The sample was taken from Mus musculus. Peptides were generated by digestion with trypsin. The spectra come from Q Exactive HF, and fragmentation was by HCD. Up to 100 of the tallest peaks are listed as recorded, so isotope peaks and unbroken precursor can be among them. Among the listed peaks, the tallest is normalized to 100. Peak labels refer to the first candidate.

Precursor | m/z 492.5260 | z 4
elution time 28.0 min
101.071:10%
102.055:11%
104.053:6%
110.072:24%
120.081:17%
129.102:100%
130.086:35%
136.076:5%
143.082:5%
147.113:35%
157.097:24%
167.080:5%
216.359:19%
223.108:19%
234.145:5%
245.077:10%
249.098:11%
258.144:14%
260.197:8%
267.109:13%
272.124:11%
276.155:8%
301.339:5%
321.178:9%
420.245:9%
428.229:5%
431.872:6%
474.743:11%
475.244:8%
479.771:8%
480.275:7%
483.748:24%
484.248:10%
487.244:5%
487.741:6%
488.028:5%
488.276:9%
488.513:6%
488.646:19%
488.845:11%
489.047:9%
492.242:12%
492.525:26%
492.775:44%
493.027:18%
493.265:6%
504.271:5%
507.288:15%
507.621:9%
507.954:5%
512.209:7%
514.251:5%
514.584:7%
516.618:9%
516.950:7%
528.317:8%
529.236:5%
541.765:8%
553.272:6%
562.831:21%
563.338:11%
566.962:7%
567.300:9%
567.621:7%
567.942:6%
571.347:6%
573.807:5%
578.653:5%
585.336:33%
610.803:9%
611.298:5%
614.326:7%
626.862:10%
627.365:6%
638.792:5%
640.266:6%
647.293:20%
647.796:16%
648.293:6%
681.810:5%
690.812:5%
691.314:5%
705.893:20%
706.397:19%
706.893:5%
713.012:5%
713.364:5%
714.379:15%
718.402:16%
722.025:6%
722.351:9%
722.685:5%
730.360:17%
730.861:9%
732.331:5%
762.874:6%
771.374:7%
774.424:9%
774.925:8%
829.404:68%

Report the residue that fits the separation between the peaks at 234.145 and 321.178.
Between the peaks lies a gap of 87.033, matching serine (S), for which the residue mass is 87.032.

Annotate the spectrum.
147.113	y1
234.145	y2
321.178	y3
420.245	y4
614.326	y6
562.831	b9(2+)
626.862	b10(2+)
705.893	b12(2+)
774.424	b13(2+)
516.618	b13(3+)
578.653	b15(3+)
129.102	y1-H2O
130.086	y1-NH3
488.028	precursor-H2O(4+)
492.525	precursor(4+)
101.071	Q immonium
102.055	E immonium
110.072	H immonium
488.276	precursor-H2O(4+) iso1
492.775	precursor(4+) iso1
493.027	precursor(4+) iso2
516.950	b13(3+) iso1
627.365	b10(2+) iso1
706.397	b12(2+) iso1
706.893	b12(2+) iso2
774.925	b13(2+) iso1

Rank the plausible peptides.
IQRNLRTLEQTGHVSSK
Conf.: confident
Probably co-isolated: GVDEGPNGLK/2 at m/z 493.25, with b2 157.097, y2 260.197, b3 272.124, y5 528.317, y6 585.336, y7 714.379, y8 829.404